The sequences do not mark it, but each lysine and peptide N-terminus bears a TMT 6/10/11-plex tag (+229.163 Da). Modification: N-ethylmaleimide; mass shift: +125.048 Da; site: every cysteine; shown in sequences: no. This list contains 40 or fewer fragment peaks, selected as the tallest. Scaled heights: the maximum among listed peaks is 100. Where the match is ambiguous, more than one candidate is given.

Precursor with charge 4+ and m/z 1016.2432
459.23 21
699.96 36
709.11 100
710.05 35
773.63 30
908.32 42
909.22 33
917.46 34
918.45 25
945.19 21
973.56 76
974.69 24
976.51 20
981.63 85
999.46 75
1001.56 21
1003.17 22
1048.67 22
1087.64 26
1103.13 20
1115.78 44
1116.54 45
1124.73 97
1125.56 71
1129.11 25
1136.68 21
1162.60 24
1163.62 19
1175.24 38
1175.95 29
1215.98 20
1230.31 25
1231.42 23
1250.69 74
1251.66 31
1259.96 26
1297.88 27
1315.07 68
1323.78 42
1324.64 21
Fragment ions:
| m/z | ion |
|---|---|
| 459.23 | y8^2 |
| 709.11 | y15^2 |
| 773.63 | y16^2 |
| 917.46 | y8 |
| 918.45 | y8 iso1 |
| 945.19 | y19^2 |
| 1087.64 | b16^2 |
| 1124.73 | y22^2 |
| 1175.24 | y23^2 |
| 1323.78 | b20^2 |
Best hit: LIPLDEECAMDETPYVETLEPGGSGGSPDGAGGSK
Confidence in the match: weak, 60%
Not ruled out: none close
Neutral mass: 4060.944 Da

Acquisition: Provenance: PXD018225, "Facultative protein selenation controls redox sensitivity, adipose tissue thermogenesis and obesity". Sample origin: Mus musculus. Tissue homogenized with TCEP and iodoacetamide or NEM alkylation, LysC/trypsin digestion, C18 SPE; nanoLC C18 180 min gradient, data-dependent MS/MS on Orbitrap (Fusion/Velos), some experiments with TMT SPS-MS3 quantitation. The enzyme used for digestion was trypsin. The peptide ions were fragmented by CID; the mass spectrometer was LTQ Orbitrap Velos. Fragment m/z values are accurate only to about 0.5.